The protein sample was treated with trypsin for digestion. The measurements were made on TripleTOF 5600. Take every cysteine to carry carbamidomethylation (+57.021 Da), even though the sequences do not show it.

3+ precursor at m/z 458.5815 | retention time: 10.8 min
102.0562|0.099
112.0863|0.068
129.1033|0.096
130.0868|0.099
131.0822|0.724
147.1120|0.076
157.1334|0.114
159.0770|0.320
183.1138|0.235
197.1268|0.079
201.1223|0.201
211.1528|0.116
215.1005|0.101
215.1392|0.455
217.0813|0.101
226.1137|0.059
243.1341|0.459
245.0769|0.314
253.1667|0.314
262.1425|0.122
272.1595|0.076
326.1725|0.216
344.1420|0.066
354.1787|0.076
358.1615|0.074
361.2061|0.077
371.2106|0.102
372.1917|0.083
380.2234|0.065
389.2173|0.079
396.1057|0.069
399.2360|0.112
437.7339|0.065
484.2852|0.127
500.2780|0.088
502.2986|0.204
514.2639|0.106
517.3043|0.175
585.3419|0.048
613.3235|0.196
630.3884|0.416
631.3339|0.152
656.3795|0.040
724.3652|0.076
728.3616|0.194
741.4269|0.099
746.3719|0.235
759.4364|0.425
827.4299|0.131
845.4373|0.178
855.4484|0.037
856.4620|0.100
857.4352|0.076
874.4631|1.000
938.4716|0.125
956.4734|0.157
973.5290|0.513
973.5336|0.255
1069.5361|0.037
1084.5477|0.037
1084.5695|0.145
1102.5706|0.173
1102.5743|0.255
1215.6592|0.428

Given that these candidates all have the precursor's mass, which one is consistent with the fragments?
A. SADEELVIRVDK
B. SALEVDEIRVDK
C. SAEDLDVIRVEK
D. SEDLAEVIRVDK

Answer: B
Count of matched b and y ions: 8 for A, 16 for B, 3 for C and 7 for D.

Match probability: 99%
What each peak is:
y1: 147.1120
y2: 262.1425
y3: 361.2061
y4: 517.3043
y5: 630.3884
y6: 759.4364
y6++: 380.2234
y7: 874.4631
y7++: 437.7339
y8: 973.5290
y9: 1102.5743
y10: 1215.6592
b2: 159.0770
b3: 272.1595
b5: 500.2780
b8: 857.4352
y1-H2O: 129.1033
y1-NH3: 130.0868
y6-H2O: 741.4269
y6-H2O++: 371.2106
y7-H2O: 856.4620
y9-H2O: 1084.5695
a2: 131.0822
int VD: 215.1005
int LE-CO: 215.1392
int DE-CO: 217.0813
int LE: 243.1341
int DE: 245.0769
int DEI: 358.1615
int EIR: 399.2360
int IRVD: 484.2852
int DEIR: 514.2639
immonium E: 102.0562
immonium R-NH3: 112.0863